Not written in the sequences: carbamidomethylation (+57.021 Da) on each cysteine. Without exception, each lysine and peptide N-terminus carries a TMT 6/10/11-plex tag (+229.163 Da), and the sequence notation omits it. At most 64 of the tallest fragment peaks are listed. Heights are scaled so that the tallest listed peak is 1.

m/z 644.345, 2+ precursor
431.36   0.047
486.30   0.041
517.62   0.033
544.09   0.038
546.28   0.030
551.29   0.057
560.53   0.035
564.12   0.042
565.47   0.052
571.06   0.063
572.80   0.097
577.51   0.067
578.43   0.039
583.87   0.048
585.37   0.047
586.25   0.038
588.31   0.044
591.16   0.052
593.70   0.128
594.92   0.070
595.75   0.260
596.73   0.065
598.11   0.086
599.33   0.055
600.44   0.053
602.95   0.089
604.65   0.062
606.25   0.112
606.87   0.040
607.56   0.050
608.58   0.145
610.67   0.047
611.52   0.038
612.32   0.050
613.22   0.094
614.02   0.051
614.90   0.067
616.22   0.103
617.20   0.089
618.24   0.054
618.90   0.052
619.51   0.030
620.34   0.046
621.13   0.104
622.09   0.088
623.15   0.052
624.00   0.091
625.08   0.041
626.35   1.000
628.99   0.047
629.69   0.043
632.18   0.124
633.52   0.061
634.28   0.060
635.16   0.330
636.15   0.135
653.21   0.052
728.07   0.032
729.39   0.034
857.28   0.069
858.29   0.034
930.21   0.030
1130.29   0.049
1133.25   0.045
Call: QQELEQQR (0.90)
Mods: only the fixed ones; Formula: C50[13C]4H91N16[15N]O19; Calculated mass: 1286.6782 Da; Precursor neutral mass: 1286.675 Da; Order not shown by the fragments: Q1-Q2, E3-E5, Q6-R8
Annotated peaks:
431.36  y3+
486.30  b2+
598.11  b3-NH3+
635.16  p-H2O++

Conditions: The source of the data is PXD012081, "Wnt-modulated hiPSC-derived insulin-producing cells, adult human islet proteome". Source species: Homo sapiens. The sample: run type: fraction series; material: hiPSC-derived pancreatic endocrine cells and adult pancreatic islets (mixed in TMT pool); extract: basic pH reversed-phase peptide fraction. Digestion: trypsin. Fragment spectra were generated by CID and measured on Orbitrap Fusion. The fragment scans are low resolution (about ±0.5 m/z).